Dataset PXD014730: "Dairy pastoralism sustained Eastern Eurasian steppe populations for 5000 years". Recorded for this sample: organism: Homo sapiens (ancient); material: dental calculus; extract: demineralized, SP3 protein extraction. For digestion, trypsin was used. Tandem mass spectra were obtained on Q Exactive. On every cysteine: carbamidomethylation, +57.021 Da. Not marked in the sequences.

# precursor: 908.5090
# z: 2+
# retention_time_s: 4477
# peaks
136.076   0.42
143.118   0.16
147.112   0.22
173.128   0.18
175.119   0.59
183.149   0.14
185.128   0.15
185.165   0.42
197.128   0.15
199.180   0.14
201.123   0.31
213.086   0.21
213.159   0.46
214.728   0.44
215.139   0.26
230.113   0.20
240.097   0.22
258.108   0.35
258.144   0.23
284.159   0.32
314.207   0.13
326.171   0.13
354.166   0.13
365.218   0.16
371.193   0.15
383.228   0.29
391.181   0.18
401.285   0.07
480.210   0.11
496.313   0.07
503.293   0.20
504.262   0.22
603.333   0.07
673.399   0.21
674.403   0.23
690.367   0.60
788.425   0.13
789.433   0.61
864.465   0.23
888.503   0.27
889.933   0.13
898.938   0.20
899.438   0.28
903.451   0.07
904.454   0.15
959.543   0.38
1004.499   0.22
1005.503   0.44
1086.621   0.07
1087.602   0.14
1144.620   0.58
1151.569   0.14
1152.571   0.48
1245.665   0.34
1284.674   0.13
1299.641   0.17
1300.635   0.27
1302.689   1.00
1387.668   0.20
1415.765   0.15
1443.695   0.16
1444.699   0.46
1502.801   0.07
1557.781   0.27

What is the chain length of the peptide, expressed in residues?
18 amino acid residues.

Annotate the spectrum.
147.112 y1; 391.181 y3; 504.262 y4; 603.333 y5; 690.367 y6; 789.433 y7; 888.503 y8; 959.543 y9; 1087.602 y10; 1144.620 y11; 1245.665 y12; 1302.689 y13; 1415.765 y14; 1502.801 y15; 213.159 b2; 314.207 b3; 258.144 y2-H2O; 1284.674 y13-H2O; 383.228 b4-H2O; 496.313 b5-H2O; 185.165 a2; 173.128 internal SL-CO; 197.128 internal LT-H2O; 201.123 internal SL; 215.139 internal LT

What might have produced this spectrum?
VLTSLGTGQAVVSVLDEK 0.99

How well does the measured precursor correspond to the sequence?
We calculate m/z 908.5067, so the error is +2.5 ppm.

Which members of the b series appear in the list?
b2 and b3.

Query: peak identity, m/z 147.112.
m/z 147.112 is assigned as y1, that is, the last residue (K), charge 1+.

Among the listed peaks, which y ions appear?
y1, y3, y4, y5, y6, y7, y8, y9, y10, y11, y12, y13, y14 and y15.